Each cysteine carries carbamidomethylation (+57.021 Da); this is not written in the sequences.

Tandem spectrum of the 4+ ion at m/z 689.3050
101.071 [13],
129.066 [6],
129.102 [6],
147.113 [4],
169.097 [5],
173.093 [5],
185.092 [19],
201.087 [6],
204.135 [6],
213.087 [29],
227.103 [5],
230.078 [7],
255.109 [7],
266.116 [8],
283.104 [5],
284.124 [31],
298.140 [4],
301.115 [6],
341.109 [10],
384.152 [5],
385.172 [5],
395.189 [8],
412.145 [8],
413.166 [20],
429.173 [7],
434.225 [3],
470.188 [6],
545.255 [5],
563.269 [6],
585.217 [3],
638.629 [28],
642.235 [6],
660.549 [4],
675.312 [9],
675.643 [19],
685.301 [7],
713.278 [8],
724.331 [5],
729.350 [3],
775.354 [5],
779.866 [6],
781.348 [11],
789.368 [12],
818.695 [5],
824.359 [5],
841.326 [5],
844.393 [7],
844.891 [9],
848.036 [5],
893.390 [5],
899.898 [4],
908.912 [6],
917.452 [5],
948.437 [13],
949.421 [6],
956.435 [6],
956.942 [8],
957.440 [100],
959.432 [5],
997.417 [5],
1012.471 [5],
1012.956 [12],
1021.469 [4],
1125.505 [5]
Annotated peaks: {"101.071": "imm(Q)", "129.066": "int. GA", "129.102": "y1-H2O", "147.113": "y1", "169.097": "int. PA", "173.093": "int. AE-CO", "185.092": "a2", "201.087": "int. AE", "204.135": "y2", "213.087": "b2", "227.103": "int. PE", "230.078": "int. GDG", "266.116": "b3-H2O", "284.124": "b3", "298.140": "int. PAE", "301.115": "int. GDGA", "385.172": "a4", "395.189": "y7^2", "413.166": "b4", "434.225": "y4", "470.188": "b5", "545.255": "y10^2", "563.269": "y5", "585.217": "b6", "638.629": "y17^3", "642.235": "b7", "660.549": "y25^4", "713.278": "b8", "729.350": "y13^2", "779.866": "y14^2", "781.348": "y22^3", "789.368": "y7", "824.359": "y23^3", "841.326": "b9", "844.393": "y15^2", "844.891": "y15^2 13C", "848.036": "y24^3", "899.898": "y16-H2O^2", "908.912": "y16^2", "917.452": "y8", "948.437": "y17-H2O^2", "957.440": "y17^2", "1012.471": "y18-H2O^2", "1012.956": "y18-NH3^2", "1021.469": "y18^2"}
Peptide: DPAEGDGAQPEETPRDGDKPEETQ[Deamidated]GK (99%)
Formula: C111H172N32O50 | Mass error: +0.3 ppm | Taxon: Homo sapiens | Measured neutral mass: 2753.191 Da

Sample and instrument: This sample is of Homo sapiens origin. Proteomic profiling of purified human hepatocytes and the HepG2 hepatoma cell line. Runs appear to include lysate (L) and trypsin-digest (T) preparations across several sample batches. Recorded for this sample: method: Q Exactive, LC-MS/MS. Proteolysis was carried out with trypsin. Which fragmentation method? HCD.